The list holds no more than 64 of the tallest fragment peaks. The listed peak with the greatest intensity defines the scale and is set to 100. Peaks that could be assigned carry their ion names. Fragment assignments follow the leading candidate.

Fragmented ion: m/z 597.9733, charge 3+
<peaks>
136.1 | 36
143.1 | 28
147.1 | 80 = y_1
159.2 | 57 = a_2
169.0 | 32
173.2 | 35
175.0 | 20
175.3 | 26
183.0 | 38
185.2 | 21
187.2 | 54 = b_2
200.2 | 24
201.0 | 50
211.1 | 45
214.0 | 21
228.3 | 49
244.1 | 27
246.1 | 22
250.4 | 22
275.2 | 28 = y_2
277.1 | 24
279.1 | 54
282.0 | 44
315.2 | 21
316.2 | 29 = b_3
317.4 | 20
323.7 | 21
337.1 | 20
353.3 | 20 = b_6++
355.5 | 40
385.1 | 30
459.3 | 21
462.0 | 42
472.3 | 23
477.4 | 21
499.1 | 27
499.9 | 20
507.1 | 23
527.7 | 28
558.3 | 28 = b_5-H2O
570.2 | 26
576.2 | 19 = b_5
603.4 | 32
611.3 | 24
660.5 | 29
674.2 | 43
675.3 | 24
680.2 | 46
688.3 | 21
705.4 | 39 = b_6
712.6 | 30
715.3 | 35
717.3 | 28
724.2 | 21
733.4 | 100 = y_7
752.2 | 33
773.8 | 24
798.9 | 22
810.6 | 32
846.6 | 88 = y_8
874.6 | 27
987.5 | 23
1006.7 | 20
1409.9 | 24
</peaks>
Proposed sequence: SVEM(ox)LEQLLNSGSIQK, very high
Modifications: oxidation on M4; Molecular formula: C75H130N20O28S; Theoretical neutral mass: 1790.9084 Da; Precursor mass error: -5.8 ppm; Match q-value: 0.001; From protein: Formin-like protein (AB1Y20_000433, A0AB34K8I5); Taxon: Prymnesium parvum; Neutral mass: 1790.898 Da; Residues the ladder does not order: S1-V2, M4-L5, Q7-L8, N10-I14

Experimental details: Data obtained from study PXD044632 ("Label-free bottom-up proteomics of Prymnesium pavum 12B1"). Sample species: Prymnesium parvum. Sample details: strain: 12B1; material: lyophilized cell pellet; extract: tryptic peptides (urea/SDS lysate). Proteins were digested with trypsin. Instrument = Orbitrap Fusion; fragmentation = HCD. MS2 resolution: low (0.5 m/z tolerance).